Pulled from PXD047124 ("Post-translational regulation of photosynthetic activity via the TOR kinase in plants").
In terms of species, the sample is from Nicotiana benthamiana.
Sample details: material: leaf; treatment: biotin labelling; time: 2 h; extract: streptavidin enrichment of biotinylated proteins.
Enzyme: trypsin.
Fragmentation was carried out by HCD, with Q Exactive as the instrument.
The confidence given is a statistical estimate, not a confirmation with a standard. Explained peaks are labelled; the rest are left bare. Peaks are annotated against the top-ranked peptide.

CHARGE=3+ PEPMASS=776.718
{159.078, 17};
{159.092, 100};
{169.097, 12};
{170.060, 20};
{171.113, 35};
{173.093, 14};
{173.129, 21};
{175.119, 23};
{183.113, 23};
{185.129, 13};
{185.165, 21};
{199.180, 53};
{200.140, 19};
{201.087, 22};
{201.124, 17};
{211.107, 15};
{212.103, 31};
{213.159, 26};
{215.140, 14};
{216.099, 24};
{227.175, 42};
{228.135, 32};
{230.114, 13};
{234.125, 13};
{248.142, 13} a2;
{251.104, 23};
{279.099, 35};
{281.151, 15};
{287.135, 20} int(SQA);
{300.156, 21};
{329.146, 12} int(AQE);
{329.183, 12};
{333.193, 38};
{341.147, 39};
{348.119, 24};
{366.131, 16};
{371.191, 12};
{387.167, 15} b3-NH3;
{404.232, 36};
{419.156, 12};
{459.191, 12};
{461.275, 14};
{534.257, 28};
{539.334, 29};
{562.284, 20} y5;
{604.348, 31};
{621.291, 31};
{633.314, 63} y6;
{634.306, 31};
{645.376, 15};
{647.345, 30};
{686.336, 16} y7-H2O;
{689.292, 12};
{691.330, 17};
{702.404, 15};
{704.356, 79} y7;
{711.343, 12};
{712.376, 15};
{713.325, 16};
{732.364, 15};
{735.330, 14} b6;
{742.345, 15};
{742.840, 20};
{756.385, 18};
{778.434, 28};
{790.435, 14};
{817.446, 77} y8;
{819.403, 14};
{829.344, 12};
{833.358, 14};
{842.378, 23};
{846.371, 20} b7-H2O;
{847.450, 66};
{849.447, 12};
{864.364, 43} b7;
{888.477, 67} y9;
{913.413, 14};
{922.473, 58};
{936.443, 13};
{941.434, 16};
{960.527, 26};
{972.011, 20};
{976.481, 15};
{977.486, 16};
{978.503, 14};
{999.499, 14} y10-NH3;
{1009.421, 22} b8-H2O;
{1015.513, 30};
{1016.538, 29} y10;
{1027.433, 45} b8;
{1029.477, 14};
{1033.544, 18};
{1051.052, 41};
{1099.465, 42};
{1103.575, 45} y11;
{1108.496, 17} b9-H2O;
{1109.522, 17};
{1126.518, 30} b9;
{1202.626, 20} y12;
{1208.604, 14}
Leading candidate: QFQTETEYVVSQAIAAQEASK
How sure: 0.99
Other possibilities: none close
Formula: C101H158N26O37 | Calculated monoisotopic mass: 2327.1281 Da | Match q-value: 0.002 | Order taken from the database: Q1-T6, Q17-K21